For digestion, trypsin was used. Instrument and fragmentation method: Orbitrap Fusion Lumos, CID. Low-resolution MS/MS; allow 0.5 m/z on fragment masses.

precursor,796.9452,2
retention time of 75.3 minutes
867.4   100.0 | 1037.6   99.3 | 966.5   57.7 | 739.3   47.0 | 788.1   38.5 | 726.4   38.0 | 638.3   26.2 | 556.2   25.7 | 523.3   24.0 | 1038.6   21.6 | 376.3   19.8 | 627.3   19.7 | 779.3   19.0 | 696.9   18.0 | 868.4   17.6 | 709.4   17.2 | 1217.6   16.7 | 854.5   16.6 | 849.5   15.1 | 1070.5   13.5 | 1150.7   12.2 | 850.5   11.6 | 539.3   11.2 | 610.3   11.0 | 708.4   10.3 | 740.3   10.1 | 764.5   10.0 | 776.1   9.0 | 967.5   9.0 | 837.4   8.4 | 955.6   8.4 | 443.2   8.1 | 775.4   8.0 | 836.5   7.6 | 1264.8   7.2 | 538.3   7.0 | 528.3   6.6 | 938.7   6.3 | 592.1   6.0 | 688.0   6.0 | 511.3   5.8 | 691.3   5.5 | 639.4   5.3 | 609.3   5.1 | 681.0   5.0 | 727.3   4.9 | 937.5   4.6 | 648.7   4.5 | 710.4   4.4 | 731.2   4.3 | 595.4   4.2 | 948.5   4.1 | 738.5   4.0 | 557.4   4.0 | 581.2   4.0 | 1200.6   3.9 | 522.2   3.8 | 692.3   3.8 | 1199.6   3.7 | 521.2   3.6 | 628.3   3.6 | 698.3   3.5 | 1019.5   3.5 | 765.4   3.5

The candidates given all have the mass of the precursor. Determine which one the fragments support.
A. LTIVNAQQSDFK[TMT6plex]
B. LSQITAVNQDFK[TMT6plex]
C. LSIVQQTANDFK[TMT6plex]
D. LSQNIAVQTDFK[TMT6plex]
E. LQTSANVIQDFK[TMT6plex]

The peptide is LSQNIAVQTDFK[TMT6plex] (D).

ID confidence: firm
Peak labels: 376.3 y1 | 443.2 b4 | 523.3 y2 | 528.3 a5 | 538.3 b5-H2O | 539.3 b5-NH3 | 556.2 b5 | 609.3 b6-H2O | 610.3 b6-NH3 | 627.3 b6 | 628.3 b6 13C | 638.3 y3 | 639.4 y3 13C | 696.9 y10++ | 708.4 b7-H2O | 709.4 b7-NH3 | 710.4 b7-NH3 13C | 726.4 b7 | 727.3 b7 13C | 739.3 y4 | 740.3 y4 13C | 788.1 precursor-H2O++ | 836.5 b8-H2O | 837.4 b8-NH3 | 849.5 y5-H2O | 854.5 b8 | 867.4 y5 | 868.4 y5 13C | 937.5 b9-H2O | 948.5 y6-H2O | 955.6 b9 | 966.5 y6 | 967.5 y6 13C | 1019.5 y7-H2O | 1037.6 y7 | 1038.6 y7 13C | 1070.5 b10 | 1150.7 y8 | 1199.6 b11-H2O | 1200.6 b11-NH3 | 1217.6 b11 | 1264.8 y9